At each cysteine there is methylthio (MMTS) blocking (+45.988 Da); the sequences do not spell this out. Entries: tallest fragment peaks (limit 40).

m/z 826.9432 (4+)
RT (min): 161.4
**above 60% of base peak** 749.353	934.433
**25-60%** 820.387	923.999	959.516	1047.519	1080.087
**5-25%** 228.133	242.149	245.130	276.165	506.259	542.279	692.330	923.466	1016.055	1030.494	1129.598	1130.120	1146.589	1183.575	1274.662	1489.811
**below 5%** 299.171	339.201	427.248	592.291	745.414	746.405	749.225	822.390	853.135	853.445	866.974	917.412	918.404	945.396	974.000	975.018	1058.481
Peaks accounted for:
934.433,y8
749.353,y6
1047.519,y9
820.387,y7
959.516,b17++
923.999,b16++
1080.087,b19++
1016.055,b18++
692.330,y5
1146.589,y10
276.165,y2
506.259,y4
228.133,internal LN
1030.494,y9-NH3
242.149,internal LQ
1489.811,b13
542.279,b5
1274.662,y11
917.412,y8-NH3
745.414,b13++
299.171,internal INA
427.248,b4
Shortlist:
  LVVDDKPLREPLNLEDALQVINAGWTETR, firm, 99%
Modifications: none
Precursor mass error: -0.8 ppm
Explained intensity: 84%
Backbone bonds with an ion: 14 of 28
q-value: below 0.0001
Protein match: Uncharacterized protein YLR407W (YLR407W, Q06070)
Protein positions: 190-218
Organism: Saccharomyces cerevisiae
Order not fixed by the main ion series: L1-D4, K6-N13, L14-D16, T26-E27, T28-R29

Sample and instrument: The sample was sourced from Saccharomyces cerevisiae. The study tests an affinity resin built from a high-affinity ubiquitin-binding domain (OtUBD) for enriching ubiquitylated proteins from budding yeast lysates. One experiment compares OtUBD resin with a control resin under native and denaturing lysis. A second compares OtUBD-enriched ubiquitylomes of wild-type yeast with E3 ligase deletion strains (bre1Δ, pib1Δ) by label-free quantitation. Experimental condition: material: whole cell lysate, affinity pulldown eluate; medium: YPD; time: mid-exponential phase. The proteins were cleaved with trypsin. The mass spectrometer was Q Exactive.